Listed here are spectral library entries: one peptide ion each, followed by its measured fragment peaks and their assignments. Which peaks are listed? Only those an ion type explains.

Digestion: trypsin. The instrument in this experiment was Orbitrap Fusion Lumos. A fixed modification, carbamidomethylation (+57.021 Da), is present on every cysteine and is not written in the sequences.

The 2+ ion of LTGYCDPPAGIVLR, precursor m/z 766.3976
<pre>
133.043; 210 "immonium C(cam)"
136.075; 604 "immonium Y"
175.119; 279 "y1"
187.144; 274 "a2"
193.097; 331 "int GY-CO"
197.128; 182 "b2-H2O"
215.138; 292 "b2"
221.092; 102 "int GY"
254.150; 544 "b3-H2O"
272.161; 150 "b3"
276.065; 344 "int CD"
322.140; 114 "int TGY"
387.272; 190 "y3"
436.255; 197 "int PPAGI"
535.325; 211 "int PPAGIV"
557.378; 257 "y5"
628.416; 234 "y6"
725.469; 1459 "y7"
805.496; 590 "y8-NH3"
822.522; 10000 "y8"
937.550; 416 "y9"
1097.580; 592 "y10"
1317.670; 342 "y12"
</pre>
Conf.: very high